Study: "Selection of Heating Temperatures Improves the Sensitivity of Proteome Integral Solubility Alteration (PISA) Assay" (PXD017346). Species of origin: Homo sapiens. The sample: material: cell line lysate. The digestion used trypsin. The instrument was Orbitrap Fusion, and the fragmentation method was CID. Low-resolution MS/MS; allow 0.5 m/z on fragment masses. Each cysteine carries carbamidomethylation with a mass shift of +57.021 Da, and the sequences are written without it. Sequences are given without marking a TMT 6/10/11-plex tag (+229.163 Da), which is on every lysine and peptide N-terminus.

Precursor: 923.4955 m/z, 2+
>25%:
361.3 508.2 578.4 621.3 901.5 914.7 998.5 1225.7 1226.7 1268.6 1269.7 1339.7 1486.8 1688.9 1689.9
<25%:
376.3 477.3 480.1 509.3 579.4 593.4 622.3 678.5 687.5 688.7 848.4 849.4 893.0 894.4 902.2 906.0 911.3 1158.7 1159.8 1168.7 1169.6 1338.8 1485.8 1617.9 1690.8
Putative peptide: MFIGGLSW[+31.9898]DTTK (prob. 0.90)
Mods: dioxidation on W8
Molecular formula: C78[13C]8H134N16[15N]2O24S
Calculated monoisotopic mass: 1844.9748 Da
Precursor error: +0.9 ppm
Bond coverage: 8 of 11
From protein: Heterogeneous nuclear ribonucleoprotein D0 (HNRNPD, Q14103)
Location: 99-110
Taxon: Homo sapiens
Observed mass: 1844.976 Da
Order not shown by the fragments: G5-L6, S7-D9
Assigned peaks: y1 at 376.3; y2 at 477.3; y3 at 578.4; y6 at 998.5; y8 at 1168.7; y9 at 1225.7; y10 at 1338.8; y11 at 1485.8; b1 at 361.3; b2 at 508.2; b3 at 621.3; b4 at 678.5; b6 at 848.4; b9 at 1268.6; y5-NH3 at 894.4; a3 at 593.4; precursor-H2O²⁺ at 914.7; b2 iso1 at 509.3; y3 iso1 at 579.4; b3 iso1 at 622.3; y8 iso1 at 1169.6